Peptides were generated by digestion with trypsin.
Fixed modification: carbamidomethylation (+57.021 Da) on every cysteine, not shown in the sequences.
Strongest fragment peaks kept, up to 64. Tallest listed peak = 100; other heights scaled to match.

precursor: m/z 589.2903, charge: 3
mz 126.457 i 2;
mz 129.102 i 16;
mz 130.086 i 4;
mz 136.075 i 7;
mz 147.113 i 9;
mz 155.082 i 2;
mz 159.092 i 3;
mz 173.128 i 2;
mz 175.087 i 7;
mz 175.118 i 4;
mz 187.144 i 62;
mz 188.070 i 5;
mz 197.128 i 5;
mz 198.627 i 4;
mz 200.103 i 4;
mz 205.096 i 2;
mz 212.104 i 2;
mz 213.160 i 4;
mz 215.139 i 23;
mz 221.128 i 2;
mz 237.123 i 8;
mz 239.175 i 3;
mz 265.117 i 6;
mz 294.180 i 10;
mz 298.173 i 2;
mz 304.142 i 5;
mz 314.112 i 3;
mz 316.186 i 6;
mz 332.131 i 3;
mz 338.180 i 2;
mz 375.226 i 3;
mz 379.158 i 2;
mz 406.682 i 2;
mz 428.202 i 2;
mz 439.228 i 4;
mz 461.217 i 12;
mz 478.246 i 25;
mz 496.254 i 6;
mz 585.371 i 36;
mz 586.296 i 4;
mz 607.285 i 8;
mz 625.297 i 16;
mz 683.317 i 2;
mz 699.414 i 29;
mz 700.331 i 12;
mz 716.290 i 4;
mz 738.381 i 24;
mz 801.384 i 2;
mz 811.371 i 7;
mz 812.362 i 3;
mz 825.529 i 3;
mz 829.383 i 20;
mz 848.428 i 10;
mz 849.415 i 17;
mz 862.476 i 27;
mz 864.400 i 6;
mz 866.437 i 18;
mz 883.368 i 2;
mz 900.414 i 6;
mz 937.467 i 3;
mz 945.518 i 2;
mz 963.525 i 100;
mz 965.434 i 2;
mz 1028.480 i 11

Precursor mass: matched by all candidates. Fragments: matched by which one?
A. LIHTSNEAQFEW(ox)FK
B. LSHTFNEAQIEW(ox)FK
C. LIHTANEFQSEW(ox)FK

Choice B (LSHTFNEAQIEW(ox)FK). b and y ions matched in the spectrum: 6 for A, 14 for B and 4 for C.

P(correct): 90%
Peak assignments: y1-H2O at 129.102, y1-NH3 at 130.086, y1 at 147.113, imm. W at 159.092, a2 at 173.128, y2 at 294.180, y4-H2O++ at 304.142, b3 at 338.180, b7-NH3++ at 406.682, b4 at 439.228, y3-H2O at 478.246, y3 at 496.254, b5 at 586.296, y4-H2O at 607.285, y4 at 625.297, b6-NH3 at 683.317, b6 at 700.331, y5 at 738.381, a7 at 801.384, b7-H2O at 811.371, b7-NH3 at 812.362, b7 at 829.383, y6-H2O at 848.428, y6-NH3 at 849.415, y6 at 866.437, b8 at 900.414, y7 at 937.467, b9 at 1028.480